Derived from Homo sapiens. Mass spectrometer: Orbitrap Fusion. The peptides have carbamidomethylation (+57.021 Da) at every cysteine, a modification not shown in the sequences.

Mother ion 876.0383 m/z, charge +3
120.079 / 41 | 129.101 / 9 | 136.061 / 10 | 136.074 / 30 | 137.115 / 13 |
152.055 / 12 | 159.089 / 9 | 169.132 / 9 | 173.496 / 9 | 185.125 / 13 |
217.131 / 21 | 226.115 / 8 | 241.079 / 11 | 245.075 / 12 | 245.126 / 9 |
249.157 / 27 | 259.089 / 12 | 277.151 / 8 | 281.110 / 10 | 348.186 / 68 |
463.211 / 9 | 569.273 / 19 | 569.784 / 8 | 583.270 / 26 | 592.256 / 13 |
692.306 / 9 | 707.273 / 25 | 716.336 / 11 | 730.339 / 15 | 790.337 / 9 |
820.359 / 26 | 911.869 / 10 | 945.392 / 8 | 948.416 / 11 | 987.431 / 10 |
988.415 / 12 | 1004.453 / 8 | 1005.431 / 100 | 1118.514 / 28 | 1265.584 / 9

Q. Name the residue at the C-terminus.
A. R, arginine.

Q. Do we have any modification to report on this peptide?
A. Yes. Modification(s): phosphorylation on S3, phosphorylation on S10 and a heavy SILAC label on R21.

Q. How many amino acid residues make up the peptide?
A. 21 amino acid residues.

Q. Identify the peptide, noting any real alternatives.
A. {"YIS(ph)QEEGPLS(ph)PFLGQLDEDYR(+10)": "secure, 99%"}

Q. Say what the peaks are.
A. 185.13 y1, 348.19 y2, 463.21 y3, 592.26 y4, 707.27 y5, 820.36 y6, 948.42 y7, 1005.43 y8, 1118.51 y9, 1265.58 y10, 277.15 b2, 987.43 y8-H2O, 988.42 y8-NH3, 716.34 y12-H3PO4²⁺, 249.16 a2, 217.13 internal PF-CO, 241.08 internal EE-H2O, 245.08 internal DE, 245.13 internal PF, 259.09 internal EE, 120.08 immonium F, 136.07 immonium Y

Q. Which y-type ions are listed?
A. y1, y2, y3, y4, y5, y6, y7, y8, y9 and y10.

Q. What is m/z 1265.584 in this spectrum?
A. The annotation at m/z 1265.584 is y10, which stands for the last 10 residues (FLGQLDEDYR), charge 1+.

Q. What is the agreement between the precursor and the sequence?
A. The error is -0.8 ppm, given a calculated m/z of 876.0390.